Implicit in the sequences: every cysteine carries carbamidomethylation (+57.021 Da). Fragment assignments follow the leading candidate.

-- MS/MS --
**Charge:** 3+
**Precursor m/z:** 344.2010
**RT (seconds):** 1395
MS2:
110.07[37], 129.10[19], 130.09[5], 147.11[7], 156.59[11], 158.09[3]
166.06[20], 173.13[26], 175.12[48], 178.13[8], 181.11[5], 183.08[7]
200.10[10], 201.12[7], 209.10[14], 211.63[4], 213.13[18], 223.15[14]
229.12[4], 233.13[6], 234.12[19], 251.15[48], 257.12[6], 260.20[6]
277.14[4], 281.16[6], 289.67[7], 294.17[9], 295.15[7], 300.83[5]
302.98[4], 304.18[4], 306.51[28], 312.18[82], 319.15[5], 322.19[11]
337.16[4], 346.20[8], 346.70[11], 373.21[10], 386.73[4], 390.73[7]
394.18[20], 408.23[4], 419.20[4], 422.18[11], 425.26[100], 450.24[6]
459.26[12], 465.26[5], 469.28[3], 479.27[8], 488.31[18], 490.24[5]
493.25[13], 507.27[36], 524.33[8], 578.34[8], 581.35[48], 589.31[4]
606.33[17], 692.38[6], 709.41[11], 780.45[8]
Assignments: 110.07 = immonium H, 156.59 = y2 2+, 158.09 = y1-NH3, 175.12 = y1, 181.11 = internal-HA-CO, 200.10 = internal-AQ, 209.10 = internal-HA, 213.13 = y3 2+, 223.15 = a2, 251.15 = b2, 257.12 = internal-AQG, 294.17 = y2-H2O, 295.15 = y2-NH3, 304.18 = b3-H2O, 306.51 = y8 3+, 312.18 = y2, 322.19 = b3, 337.16 = internal-HAQ, 346.70 = y6-NH3 2+, 390.73 = y7 2+, 394.18 = internal-HAQG, 408.23 = y3-NH3, 425.26 = y3, 450.24 = b4, 459.26 = y8 2+, 479.27 = a5, 490.24 = b5-NH3, 507.27 = b5, 524.33 = y4, 578.34 = a6, 581.35 = y5, 589.31 = b6-NH3, 606.33 = b6, 692.38 = y6-NH3, 709.41 = y6, 780.45 = y7
Potential peptides:
* LHAQGVIHR - 99%
Modifications: none; Elemental formula: C45H75N17O11; Error: -2.0 ppm; Cleavages seen: 8 of 8; Observed mass: 1029.581 Da; Order taken from the database: none

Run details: The sample under study is from Homo sapiens. Fragmentation type: HCD.